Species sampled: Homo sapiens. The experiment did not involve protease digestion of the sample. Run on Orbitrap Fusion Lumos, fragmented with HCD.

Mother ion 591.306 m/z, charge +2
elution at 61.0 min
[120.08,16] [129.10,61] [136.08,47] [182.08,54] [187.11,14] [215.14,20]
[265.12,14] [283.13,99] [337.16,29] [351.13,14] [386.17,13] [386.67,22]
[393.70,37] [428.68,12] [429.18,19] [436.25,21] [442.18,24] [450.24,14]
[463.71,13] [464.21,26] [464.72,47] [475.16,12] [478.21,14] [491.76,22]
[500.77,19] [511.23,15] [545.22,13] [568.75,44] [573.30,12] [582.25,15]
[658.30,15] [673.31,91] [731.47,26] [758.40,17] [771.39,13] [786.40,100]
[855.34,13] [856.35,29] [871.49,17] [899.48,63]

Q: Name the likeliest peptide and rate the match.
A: KFMEHIITY, 99%

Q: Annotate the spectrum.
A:
mz,ion
120.08,imm. F
136.08,imm. Y
182.08,y(1)+
215.14,internal IT
265.12,y(2)-H2O+
283.13,y(2)+
337.16,b(5)++
393.70,b(6)++
450.24,b(7)++
491.76,b(8)-H2O++
500.77,b(8)++
511.23,internal MEHI
545.22,internal FMEH
673.31,b(5)+
758.40,a(6)+
786.40,b(6)+
871.49,a(7)+
899.48,b(7)+